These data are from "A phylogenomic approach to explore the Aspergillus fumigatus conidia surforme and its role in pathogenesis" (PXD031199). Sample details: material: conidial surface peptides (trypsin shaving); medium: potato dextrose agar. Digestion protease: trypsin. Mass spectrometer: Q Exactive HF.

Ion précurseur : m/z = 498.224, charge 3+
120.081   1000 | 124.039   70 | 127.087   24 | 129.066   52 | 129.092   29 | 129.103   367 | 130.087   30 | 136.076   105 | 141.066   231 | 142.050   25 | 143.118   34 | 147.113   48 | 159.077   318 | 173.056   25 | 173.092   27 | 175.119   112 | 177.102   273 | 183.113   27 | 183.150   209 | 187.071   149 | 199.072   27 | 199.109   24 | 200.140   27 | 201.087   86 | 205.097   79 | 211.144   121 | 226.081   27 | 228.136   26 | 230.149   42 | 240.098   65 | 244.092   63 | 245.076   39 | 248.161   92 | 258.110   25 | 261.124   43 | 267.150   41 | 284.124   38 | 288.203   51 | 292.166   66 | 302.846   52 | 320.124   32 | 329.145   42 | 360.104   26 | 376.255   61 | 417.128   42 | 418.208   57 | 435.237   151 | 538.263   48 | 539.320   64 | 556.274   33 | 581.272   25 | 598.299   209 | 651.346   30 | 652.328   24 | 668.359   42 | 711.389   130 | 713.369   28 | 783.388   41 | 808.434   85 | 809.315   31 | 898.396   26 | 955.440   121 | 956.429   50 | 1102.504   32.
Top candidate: GEGFFGDDEYKTK - 0.99
Chemical formula: C67H93N15O24; Theoretical neutral mass: 1491.6518 Da; Share of listed intensity explained: 57%; Backbone bonds with an ion: 10 of 12; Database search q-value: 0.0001; Measured neutral mass: 1491.650 Da; Specificity: one end was not made by the enzyme
Peak assignments: [(147.113, "y1+"), (248.161, "y2+"), (376.255, "y3+"), (539.320, "y4+"), (668.359, "y5+"), (783.388, "y6+"), (955.440, "y8+"), (1102.504, "y9+"), (187.071, "b2+"), (244.092, "b3+"), (129.103, "y1-H2O+"), (130.087, "y1-NH3+"), (230.149, "y2-H2O+"), (226.081, "b3-H2O+"), (159.077, "a2+"), (173.056, "int GD"), (177.102, "int GF-CO"), (205.097, "int GF"), (245.076, "int DE"), (292.166, "int YK"), (320.124, "int FGD"), (360.104, "int DDE"), (417.128, "int GDDE"), (120.081, "Imm-F"), (136.076, "Imm-Y")]